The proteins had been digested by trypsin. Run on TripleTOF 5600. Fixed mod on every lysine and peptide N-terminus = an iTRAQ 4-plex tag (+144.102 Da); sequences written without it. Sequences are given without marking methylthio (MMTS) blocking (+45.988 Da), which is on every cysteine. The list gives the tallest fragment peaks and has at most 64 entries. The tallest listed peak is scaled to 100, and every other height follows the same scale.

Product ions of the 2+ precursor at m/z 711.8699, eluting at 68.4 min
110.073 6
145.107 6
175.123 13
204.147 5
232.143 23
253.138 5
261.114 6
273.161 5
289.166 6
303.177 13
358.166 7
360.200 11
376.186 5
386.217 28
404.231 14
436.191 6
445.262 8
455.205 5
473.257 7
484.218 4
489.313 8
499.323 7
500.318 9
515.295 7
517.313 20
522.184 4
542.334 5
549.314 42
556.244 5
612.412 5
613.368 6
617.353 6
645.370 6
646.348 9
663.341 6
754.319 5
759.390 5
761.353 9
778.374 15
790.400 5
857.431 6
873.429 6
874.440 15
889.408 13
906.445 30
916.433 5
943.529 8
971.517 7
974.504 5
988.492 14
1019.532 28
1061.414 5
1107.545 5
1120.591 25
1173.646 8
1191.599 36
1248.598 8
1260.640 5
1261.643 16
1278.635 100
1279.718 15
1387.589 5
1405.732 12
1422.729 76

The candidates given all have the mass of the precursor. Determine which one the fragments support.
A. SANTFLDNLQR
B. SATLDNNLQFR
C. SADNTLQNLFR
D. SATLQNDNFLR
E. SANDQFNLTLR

SATLQNDNFLR (D). Tally of matched b and y ions: 4 for A, 8 for B, 7 for C, 13 for D and 4 for E.

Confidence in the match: 99%
Labelled peaks: 204.147: a1, 232.143: b1, 303.177: b2, 386.217: b3-H2O, 404.231: b3, 489.313: a4, 517.313: b4, 549.314: y4, 645.370: b5, 761.353: y6-NH3, 778.374: y6, 874.440: b7, 889.408: y7-NH3, 906.445: y7, 988.492: b8, 1019.532: y8, 1120.591: y9, 1191.599: y10